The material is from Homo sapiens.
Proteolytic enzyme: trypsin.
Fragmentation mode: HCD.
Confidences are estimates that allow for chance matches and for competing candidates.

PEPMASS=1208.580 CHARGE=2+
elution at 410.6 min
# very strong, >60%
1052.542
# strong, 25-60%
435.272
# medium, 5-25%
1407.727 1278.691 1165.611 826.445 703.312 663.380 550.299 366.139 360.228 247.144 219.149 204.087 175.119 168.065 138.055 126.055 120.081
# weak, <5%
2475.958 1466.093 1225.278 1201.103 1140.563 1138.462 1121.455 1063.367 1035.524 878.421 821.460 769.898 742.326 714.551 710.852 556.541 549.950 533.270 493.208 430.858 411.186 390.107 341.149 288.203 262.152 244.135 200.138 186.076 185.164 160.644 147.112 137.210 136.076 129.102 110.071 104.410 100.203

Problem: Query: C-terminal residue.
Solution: R, that is, arginine.

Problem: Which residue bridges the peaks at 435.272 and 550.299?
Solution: Observed 115.027, residue mass 115.027, matched to asparagine (N) with deamidation.

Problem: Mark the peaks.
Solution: 1052.542 (y8), 435.272 (y3), 247.144 (b2), 550.299 (y4), 175.119 (y1), 360.228 (b3), 826.445 (y6), 663.380 (y5), 219.149 (a2), 120.081 (F immonium), 703.312 (b6-NH3), 288.203 (y2), 136.076 (Y immonium), 1035.524 (y8-NH3), 1138.462 (b9), 390.107 (internal-DNC[+57.0215]), 533.270 (y4-NH3)

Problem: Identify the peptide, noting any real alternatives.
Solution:
1) VFIMDNC[+57.0215]EELIPEYLN[+0.9840]FIR | firm, 99%

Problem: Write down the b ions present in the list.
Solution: b2, b3 and b9.

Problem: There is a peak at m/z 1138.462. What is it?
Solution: mz=1138.462; ion=b9; description=the first 9 residues (VFIMDNCEE), charge 1+

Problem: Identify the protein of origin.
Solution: Heat shock protein HSP 90-alpha (HSP90AA1, P07900), residues 368 to 386.

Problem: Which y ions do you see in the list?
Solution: y1, y2, y3, y4, y5, y6 and y8.